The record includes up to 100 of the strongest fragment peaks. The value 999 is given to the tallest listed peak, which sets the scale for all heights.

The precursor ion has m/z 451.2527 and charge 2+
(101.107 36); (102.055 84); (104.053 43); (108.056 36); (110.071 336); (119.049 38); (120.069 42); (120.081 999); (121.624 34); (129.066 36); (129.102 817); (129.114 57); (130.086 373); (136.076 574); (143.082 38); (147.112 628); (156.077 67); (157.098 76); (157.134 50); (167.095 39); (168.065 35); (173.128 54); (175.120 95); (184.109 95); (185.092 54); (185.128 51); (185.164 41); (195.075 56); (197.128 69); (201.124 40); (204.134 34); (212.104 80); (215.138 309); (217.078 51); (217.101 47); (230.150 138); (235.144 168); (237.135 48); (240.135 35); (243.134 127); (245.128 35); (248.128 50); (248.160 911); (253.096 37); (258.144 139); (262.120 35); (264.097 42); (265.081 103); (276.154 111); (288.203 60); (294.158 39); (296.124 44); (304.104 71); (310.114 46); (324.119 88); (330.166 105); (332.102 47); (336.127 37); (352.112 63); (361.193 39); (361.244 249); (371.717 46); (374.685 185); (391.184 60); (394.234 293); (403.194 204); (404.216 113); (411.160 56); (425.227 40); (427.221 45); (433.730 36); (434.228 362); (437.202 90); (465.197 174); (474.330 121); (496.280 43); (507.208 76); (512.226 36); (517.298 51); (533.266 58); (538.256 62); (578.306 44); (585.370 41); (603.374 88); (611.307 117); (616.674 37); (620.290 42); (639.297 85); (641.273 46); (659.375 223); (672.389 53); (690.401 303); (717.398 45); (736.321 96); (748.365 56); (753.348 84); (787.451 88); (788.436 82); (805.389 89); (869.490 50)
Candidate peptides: {"NPSELITK": "99%"}
Modifications: none
Elemental formula: C39H68N10O14
Intensity explained: 38%
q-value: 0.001
Order taken from the database: none
Fragment annotation: 147.112 -> y1; 248.160 -> y2; 361.244 -> y3; 474.330 -> y4; 603.374 -> y5; 690.401 -> y6; 787.451 -> y7; 394.234 -> y7^2+; 212.104 -> b2; 129.102 -> y1-H2O; 130.086 -> y1-NH3; 230.150 -> y2-H2O; 585.370 -> y5-H2O; 672.389 -> y6-H2O; 195.075 -> b2-NH3; 184.109 -> a2; 330.166 -> internal SEL; 427.221 -> internal PSEL; 101.107 -> immonium K; 102.055 -> immonium E

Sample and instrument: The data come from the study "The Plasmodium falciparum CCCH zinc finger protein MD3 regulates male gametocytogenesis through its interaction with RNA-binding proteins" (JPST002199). Sample details: organism: Plasmodium falciparum. Digestion protease: trypsin. Peptides were fragmented with HCD.